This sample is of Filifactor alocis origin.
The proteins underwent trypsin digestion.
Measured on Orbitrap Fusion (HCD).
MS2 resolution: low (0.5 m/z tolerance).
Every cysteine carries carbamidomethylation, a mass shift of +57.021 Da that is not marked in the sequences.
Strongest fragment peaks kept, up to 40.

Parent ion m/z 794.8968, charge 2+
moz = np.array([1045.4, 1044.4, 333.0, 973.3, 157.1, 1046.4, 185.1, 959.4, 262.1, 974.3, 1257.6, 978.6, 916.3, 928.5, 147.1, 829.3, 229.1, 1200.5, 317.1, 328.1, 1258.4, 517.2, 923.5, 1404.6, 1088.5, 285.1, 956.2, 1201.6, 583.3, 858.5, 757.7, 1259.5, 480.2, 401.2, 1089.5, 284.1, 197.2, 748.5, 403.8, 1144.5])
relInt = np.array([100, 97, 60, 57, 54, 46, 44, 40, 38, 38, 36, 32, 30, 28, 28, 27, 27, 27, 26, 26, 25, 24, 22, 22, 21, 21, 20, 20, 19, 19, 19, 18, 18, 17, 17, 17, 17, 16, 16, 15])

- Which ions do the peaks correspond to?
  y1 at 147.1 | a2 at 157.1 | b2 at 185.1 | y3 at 317.1 | y4 at 480.2 | a6 at 517.2 | y7 at 829.3 | y8 at 916.3 | y9 at 973.3 | y9 isotope at 974.3 | b11 at 978.6 | y10 at 1044.4 | y12 at 1200.5 | y12 isotope at 1201.6 | y13 at 1257.6 | y13 isotope at 1258.4 | y14 at 1404.6

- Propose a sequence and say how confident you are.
  AIFGGVAGSSMMYGIK (firm)